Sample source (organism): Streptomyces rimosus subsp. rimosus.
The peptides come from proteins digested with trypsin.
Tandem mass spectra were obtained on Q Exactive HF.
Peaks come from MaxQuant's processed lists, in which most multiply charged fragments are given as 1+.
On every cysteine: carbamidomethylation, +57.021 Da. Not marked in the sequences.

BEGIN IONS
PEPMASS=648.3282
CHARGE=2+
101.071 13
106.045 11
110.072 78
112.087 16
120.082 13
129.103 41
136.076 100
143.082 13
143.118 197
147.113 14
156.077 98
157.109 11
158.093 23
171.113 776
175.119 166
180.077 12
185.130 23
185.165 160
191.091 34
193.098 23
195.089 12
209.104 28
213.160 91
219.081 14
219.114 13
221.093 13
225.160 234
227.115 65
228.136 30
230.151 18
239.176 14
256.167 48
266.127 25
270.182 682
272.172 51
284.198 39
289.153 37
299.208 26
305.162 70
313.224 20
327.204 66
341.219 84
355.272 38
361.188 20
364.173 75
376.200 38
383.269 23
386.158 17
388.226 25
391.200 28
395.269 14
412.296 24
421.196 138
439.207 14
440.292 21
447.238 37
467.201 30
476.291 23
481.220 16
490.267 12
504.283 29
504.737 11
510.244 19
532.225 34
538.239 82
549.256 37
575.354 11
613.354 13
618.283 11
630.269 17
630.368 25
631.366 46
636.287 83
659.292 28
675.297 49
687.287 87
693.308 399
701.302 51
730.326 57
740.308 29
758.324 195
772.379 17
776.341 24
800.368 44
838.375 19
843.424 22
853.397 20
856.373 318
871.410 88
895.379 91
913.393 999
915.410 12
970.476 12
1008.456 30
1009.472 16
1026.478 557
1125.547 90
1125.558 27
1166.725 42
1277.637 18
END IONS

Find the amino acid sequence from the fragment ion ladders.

The precursor, m/z 648.3282 with charge state 2+, has neutral mass 1294.642 Da.

y ions, from the C-terminus, starting at water plus a proton (19.018):
y1 156.077: +137.059 = H
y2 227.115: +71.038 = A
y3 364.173: +137.058 = H
y4 421.196: +57.023 = G
y5 549.256: +128.060 = Q
y6 636.287: +87.031 = S
y7 693.308: +57.021 = G
y8 856.373: +163.065 = Y
y9 913.393: +57.020 = G
y10 1026.478: +113.085 = L/I
y11 1125.547: +99.069 = V
From: last y ion; to: whole peptide (MH+); difference: 170.10 = maybe A + V, or G + L/I; order not shown

b ladder, read from the N-terminal end, beginning with a proton (1.007):
b2 171.113: +170.106 = maybe A + V, or G + L/I; order not shown
b3 270.182: +99.069 = V
b4 383.269: +113.087 = L/I
b5 440.292: +57.023 = G

Together the steps give [gap 170.106]VLGYGSQGHAH, with each open stretch written as its mass. Mass does not tell L from I, so L stands for either.

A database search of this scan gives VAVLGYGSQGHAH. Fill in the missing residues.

VA accounts for the 170.106 gap (calc. 170.106).
Its calculated mass is 1294.642 Da, and the precursor gives 1294.642.

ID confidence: 0.99
Peak labels:
- 156.077: y1
- 227.115: y2
- 364.173: y3
- 421.196: y4
- 549.256: y5
- 636.287: y6
- 693.308: y7
- 856.373: y8
- 913.393: y9
- 1026.478: y10
- 1125.547: y11
- 171.113: b2
- 270.182: b3
- 383.269: b4
- 440.292: b5
- 209.104: y2-H2O
- 532.225: y5-NH3
- 675.297: y7-H2O
- 895.379: y9-H2O
- 504.737: y10-H2O^2
- 143.118: a2
- 355.272: a4
- 412.296: a5
- 185.165: internal VL-CO
- 193.098: internal GY-CO
- 195.089: internal GH
- 213.160: internal VL
- 221.093: internal GY
- 266.127: internal GHA
- 284.198: internal AVL
- 341.219: internal AVLG
- 391.200: internal LGYG
- 101.071: Imm-Q
- 110.072: Imm-H
- 136.076: Imm-Y